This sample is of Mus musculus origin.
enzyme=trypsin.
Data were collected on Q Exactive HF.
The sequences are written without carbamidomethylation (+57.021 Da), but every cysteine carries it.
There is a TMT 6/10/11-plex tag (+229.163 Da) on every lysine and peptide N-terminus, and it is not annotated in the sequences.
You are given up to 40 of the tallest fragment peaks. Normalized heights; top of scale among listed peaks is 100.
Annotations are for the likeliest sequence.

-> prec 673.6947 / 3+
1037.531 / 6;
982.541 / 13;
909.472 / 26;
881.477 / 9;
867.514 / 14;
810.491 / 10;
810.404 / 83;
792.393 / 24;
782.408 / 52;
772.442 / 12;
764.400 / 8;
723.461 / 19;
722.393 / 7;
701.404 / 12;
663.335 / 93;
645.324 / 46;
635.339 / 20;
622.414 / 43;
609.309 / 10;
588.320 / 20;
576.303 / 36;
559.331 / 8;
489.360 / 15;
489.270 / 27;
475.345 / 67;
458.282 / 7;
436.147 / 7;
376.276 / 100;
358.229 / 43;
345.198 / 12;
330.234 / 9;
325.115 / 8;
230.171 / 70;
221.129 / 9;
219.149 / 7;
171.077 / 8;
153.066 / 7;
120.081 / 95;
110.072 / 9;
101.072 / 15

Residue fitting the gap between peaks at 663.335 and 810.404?
Delta = 147.069; match: phenylalanine (F) (residue mass 147.068).

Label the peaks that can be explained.
101.072 [immonium Q], 120.081 [immonium F], 230.171 [intact tag], 330.234 [a1], 358.229 [b1], 376.276 [y1], 475.345 [y2], 489.270 [b2], 576.303 [b3], 622.414 [y3], 635.339 [a4], 645.324 [b4-H2O], 663.335 [b4], 722.393 [y11++], 723.461 [y4], 782.408 [a5], 792.393 [b5-H2O], 810.404 [b5], 810.491 [y5], 867.514 [y6], 881.477 [a6], 909.472 [b6], 982.541 [y7], 1037.531 [b7]

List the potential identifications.
QMSSFVQN[Deamidated]GSTFVK
Estimated confidence: very high, 99%